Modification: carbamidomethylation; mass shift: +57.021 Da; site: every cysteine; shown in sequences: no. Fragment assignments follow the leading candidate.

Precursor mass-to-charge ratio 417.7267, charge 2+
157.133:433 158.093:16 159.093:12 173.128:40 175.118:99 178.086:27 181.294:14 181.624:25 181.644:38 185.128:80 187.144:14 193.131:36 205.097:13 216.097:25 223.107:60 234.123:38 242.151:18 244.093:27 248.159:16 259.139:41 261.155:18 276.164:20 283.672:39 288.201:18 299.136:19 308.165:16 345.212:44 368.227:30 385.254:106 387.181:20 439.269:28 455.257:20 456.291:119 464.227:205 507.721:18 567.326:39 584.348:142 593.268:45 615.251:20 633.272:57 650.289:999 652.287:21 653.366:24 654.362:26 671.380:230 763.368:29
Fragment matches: 158.093 is y1-17 | 175.118 is y1 | 223.107 is a2 | 288.201 is y2 | 368.227 is y3-17 | 385.254 is y3 | 439.269 is y4-17 | 456.291 is y4 | 567.326 is y5-17 | 584.348 is y5 | 653.366 is y6-18 | 671.380 is y6
Assignment: YSQAPLR - 99%
Precursor mass error: -0.8 ppm
Intensity explained: 27%
Bonds covered: 6 of 6
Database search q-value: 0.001
Source protein: Aldehyde dehydrogenase 5, mitochondrial (ALD5, P40047)
Location: 23-29

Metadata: The biological source of the sample is Saccharomyces cerevisiae. The peptides come from proteins digested with trypsin. The spectra come from Orbitrap Eclipse, and fragmentation was by HCD.